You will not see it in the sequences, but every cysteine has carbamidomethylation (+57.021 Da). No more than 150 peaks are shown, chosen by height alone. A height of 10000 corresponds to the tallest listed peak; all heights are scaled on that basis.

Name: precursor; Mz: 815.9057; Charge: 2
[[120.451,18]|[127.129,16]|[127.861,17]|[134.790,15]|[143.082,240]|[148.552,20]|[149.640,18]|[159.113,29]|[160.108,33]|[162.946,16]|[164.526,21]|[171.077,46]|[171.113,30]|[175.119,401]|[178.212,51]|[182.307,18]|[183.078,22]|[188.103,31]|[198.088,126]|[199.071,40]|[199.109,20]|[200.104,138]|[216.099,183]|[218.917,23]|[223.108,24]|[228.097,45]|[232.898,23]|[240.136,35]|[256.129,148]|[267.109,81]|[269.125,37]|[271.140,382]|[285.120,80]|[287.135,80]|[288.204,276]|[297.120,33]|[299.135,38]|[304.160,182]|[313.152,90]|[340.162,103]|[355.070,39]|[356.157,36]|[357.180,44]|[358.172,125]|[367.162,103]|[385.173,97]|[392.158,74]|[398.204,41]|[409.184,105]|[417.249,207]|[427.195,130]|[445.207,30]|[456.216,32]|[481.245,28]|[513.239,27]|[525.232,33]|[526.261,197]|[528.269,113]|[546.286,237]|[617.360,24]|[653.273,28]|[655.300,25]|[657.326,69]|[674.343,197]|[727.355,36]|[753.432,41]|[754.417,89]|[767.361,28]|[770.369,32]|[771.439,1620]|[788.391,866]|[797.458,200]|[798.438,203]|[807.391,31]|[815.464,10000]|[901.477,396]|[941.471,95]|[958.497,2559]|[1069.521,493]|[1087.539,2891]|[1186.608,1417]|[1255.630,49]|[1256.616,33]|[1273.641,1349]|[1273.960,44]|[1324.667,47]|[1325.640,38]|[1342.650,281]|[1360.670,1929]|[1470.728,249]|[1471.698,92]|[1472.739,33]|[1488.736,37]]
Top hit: AAQSSVEGLNQEIER, probability 99%
Precursor error: +0.6 ppm
Backbone bonds with an ion: 13 of 14
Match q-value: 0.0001
From protein: Glucocorticoid-induced transcript 1 protein-like (LOC113498542, A0A7E5W1I8)
Taxon: Trichoplusia ni
Order not shown by the fragments: none
Fragment assignments:
- y9+, 1087.539
- y8+, 958.497
- y12+, 1360.670
- y10+, 1186.608
- y11+, 1273.641
- y6+, 788.391
- y9-H2O+, 1069.521
- y1+, 175.119
- y7+, 901.477
- b3+, 271.140
- y12-H2O+, 1342.650
- y13-H2O+, 1470.728
- b2+, 143.082
- y4+, 546.286
- y3+, 417.249
- b6-H2O+, 526.261
- y5+, 674.343
- int. QS, 216.099
- y2+, 304.160
- int. AQ, 200.104
- b5-H2O+, 427.195
- int. QS-H2O, 198.088
- b4+, 358.172
- b4-H2O+, 340.162
- y8-NH3+, 941.471
- y13-NH3+, 1471.698
- y2-NH3+, 287.135
- y5-NH3+, 657.326
- y11-H2O+, 1255.630
- y13+, 1488.736
- y11-NH3+, 1256.616
- int. QS-CO, 188.103
- parent-NH3++, 807.391
- b5+, 445.207
- int. GL, 171.113
- b7-H2O+, 655.300

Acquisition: The study's record names Spodoptera frugiperda and Trichoplusia ni. The sample was digested using trypsin. Multiply charged fragments may be listed at their singly charged m/z, since the data were charge-deconvoluted.